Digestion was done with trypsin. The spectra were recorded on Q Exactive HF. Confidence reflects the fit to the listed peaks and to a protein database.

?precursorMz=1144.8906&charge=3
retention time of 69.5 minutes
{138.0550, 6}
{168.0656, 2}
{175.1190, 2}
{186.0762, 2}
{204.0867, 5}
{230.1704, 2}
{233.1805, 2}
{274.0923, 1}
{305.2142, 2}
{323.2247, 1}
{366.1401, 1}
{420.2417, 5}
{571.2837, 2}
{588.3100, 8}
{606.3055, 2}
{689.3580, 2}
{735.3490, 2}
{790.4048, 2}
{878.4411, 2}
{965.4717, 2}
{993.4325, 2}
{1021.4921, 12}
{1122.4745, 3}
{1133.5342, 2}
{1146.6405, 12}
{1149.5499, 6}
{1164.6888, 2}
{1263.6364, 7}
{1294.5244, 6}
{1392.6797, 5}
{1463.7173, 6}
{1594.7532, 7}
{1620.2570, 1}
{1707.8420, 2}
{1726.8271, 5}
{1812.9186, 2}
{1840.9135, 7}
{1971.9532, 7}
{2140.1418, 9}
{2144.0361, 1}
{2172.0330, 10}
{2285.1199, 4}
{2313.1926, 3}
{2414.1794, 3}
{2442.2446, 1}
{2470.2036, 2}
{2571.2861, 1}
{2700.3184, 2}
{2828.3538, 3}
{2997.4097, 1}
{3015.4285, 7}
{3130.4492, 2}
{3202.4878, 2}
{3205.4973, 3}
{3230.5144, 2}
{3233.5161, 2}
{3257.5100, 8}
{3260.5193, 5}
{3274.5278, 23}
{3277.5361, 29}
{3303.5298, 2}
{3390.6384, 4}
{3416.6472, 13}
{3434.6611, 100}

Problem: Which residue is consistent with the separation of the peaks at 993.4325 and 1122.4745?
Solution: Between the peaks lies a gap of 129.0420, matching glutamate (E), for which the residue mass is 129.0426.

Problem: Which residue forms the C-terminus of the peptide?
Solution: Arginine, i.e. R.

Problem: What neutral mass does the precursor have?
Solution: 3431.650 Da = 3 × (m/z − 1.00728).

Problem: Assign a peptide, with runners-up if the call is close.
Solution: [TMTpro]-DGEEEEEGDK[TMTpro]IMAELQGSSTTPQTSR - 99%

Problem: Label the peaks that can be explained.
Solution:
1021.4921: y(10)
588.3100: y(5)
1294.5244: b(9)
1149.5499: y(11)
1726.8271: b(10)
420.2417: b(1)
1122.4745: b(7)
305.2142: tag ion
175.1190: y(1)
993.4325: b(6)
735.3490: b(4)
689.3580: y(6)
606.3055: b(3)
571.2837: y(5)-NH3
790.4048: y(7)

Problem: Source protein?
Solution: Enhancer trap locus 4 (Etl4, A0A8I6A455), residues 1124 to 1149.

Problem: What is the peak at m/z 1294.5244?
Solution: You are looking at b(9) at m/z 1294.5244, which corresponds to the first 9 residues (DGEEEEEGD), charge 1+.